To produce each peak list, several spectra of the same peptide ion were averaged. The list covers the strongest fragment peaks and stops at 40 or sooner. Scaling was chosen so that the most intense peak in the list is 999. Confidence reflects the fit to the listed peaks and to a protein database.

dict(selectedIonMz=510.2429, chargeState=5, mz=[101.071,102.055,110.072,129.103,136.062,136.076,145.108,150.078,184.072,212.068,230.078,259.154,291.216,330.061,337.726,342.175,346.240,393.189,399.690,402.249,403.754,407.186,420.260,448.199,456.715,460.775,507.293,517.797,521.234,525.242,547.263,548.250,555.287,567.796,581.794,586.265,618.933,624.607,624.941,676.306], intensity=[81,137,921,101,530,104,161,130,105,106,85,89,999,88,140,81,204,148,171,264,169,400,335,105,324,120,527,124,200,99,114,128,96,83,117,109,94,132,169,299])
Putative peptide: [iTRAQ4plex]-LC[Carbamidomethyl]HQDNEQNDDNNDQK[iTRAQ4plex]K[iTRAQ4plex] (99%)
Elemental formula: C93[13C]9H163N32[15N]3O39S
Explained intensity: 49%
Cleavages seen: 10 of 16
Stretches of unproven order: L1-H3, Q8-D11, Q15-K16
Peak labels:
291.216 y1
346.240 y3++
403.754 y4++
460.775 y5++
517.797 y6++
555.287 b3
342.175 b4++
399.690 b5++
456.715 b6++
521.234 b7++
337.726 y3-NH3++
448.199 b6-NH3++
230.078 internal DN
101.071 Q immonium
102.055 E immonium
110.072 H immonium
145.108 tag ion

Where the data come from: Biological source: Plasmodium falciparum. MS/MS fragmentation: HCD.